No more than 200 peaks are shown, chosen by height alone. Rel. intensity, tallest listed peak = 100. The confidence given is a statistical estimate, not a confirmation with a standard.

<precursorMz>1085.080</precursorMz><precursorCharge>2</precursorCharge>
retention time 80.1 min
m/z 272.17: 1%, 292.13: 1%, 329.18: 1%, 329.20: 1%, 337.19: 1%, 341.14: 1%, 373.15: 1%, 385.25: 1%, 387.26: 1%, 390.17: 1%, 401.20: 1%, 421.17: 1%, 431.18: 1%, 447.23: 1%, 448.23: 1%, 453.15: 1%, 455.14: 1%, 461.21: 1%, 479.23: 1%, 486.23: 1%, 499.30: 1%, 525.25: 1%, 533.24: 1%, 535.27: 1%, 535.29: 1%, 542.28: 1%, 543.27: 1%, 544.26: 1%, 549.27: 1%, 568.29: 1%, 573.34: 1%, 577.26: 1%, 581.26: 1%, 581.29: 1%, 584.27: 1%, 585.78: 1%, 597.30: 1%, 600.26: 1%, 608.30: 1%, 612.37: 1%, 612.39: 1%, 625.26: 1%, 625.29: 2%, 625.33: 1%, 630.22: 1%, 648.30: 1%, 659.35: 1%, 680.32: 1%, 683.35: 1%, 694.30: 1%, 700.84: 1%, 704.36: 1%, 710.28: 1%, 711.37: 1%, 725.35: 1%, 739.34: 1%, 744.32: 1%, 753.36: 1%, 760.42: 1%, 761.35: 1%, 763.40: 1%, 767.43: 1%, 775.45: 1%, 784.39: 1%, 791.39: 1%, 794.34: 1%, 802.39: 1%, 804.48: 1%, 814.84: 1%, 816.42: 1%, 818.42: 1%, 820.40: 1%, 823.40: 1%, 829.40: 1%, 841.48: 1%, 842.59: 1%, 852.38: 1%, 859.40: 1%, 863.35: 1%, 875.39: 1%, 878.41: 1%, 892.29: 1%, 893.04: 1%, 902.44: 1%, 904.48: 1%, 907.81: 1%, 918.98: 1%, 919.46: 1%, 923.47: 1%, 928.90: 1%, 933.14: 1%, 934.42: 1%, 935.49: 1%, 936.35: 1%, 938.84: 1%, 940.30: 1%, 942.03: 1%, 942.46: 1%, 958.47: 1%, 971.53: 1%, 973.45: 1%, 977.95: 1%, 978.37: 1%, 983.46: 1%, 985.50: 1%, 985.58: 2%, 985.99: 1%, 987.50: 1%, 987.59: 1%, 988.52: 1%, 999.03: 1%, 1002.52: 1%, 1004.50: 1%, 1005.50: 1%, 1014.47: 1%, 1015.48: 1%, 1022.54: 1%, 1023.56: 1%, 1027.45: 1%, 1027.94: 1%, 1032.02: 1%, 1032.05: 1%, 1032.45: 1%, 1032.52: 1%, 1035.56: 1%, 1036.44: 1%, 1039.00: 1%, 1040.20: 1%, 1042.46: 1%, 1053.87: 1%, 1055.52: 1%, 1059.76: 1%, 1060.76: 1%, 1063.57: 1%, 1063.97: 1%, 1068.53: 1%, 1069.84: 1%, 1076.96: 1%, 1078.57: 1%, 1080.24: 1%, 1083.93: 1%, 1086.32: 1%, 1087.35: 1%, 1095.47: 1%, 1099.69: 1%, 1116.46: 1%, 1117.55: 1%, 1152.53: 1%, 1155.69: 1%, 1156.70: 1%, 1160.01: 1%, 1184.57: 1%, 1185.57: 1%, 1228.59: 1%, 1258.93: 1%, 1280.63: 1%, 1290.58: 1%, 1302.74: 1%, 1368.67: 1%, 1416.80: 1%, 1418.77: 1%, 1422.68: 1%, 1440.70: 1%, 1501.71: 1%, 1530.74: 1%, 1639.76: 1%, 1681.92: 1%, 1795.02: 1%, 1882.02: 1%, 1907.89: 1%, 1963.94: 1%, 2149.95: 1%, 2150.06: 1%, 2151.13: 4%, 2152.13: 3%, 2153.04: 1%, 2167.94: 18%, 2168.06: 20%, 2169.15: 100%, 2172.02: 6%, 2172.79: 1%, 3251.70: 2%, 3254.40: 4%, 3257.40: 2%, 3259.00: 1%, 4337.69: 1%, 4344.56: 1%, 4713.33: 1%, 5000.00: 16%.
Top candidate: TADSLHQNFGLPIYLNIPR (90%)
Elemental formula: C99H153N27O28
Calculated monoisotopic mass: 2168.1378 Da
Explained intensity: 48%
Bonds covered: 14 of 18
Measured neutral mass: 2168.145 Da
Residues the ladder does not order: T1-A2, G10-L11, P12-I13, P18-R19
Peaks accounted for:
- y_2, 272.17
- y_3, 385.25
- y_4, 499.30
- b_11-NH3++, 584.27
- a_6, 597.30
- y_5, 612.37
- b_6, 625.29
- b_7, 753.36
- y_6, 775.45
- y_8, 985.58
- y_17++, 999.03
- b_9, 1014.47
- y_10, 1155.69
- y_10 iso1, 1156.70
- b_11, 1184.57
- b_11 iso1, 1185.57
- y_11, 1302.74
- y_12, 1416.80
- y_14, 1681.92
- y_15, 1795.02
- y_16, 1882.02
- precursor, 2169.15

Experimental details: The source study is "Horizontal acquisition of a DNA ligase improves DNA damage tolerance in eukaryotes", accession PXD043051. In terms of species, the sample is from Adineta vaga. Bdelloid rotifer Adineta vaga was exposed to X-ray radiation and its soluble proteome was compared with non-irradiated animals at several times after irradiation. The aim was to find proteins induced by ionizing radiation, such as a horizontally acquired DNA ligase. Sample conditions: material: whole animal soluble protein extract. Proteolysis: trypsin. Which instrument? timsTOF Pro.